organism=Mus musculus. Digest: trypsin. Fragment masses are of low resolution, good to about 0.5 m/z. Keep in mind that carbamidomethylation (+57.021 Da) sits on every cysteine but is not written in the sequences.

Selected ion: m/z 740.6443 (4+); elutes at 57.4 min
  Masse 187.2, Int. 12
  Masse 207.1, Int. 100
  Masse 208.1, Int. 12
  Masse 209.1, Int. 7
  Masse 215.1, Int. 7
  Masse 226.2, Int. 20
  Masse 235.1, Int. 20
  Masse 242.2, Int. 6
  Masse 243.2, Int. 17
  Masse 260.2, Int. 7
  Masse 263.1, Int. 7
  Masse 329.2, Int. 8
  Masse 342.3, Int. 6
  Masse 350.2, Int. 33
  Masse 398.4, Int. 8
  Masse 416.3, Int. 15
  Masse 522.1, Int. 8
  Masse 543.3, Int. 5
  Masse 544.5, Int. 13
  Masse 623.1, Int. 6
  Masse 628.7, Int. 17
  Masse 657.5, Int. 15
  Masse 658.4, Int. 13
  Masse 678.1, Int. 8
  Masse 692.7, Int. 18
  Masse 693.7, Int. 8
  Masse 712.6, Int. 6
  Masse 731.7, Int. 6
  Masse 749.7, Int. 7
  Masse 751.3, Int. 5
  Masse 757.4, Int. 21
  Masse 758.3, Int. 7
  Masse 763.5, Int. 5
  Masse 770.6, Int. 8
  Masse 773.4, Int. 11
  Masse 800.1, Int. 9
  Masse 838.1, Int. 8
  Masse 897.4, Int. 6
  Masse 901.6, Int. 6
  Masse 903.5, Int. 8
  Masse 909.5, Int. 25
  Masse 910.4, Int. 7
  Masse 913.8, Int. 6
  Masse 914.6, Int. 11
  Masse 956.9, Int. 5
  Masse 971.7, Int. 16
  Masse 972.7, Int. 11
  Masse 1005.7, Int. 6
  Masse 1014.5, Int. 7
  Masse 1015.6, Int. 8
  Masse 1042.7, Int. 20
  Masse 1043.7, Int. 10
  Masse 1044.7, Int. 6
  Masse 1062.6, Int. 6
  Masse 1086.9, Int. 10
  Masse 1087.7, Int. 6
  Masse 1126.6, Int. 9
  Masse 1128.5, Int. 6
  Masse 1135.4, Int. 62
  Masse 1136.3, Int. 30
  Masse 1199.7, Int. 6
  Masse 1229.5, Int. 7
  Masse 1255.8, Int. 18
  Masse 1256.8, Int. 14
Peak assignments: a2 (207.1); b2 (235.1); y2-H2O (242.2); y2-NH3 (243.2); y2 (260.2); y6++ (329.2); y3-NH3 (342.3); b3 (350.2); y4-H2O (398.4); y4 (416.3); y11++ (522.1); y5 (544.5); y14++ (628.7); y6 (657.5); y15++ (692.7); y23+++ (757.4); y7 (770.6); y24+++ or b24-H2O+++ (800.1); y27+++ (909.5); y19++ (913.8); y9 (914.6); y10 (971.7); y10 isotope (972.7); b20-H2O++ (1014.5); y11 (1042.7); y11 isotope (1043.7); y22++ (1086.9); y23++ (1135.4); y14 (1255.8); y14 isotope (1256.8)
Candidate sequences: {"SFDVNKPGCEVDDLKGGVAGGSILKGVLK": 0.99}
PTMs: only the fixed ones
Monoisotopic mass: 2958.5485 Da
Precursor error: -0.1 ppm
Cleavages seen: 15 of 28
Observed mass: 2958.548 Da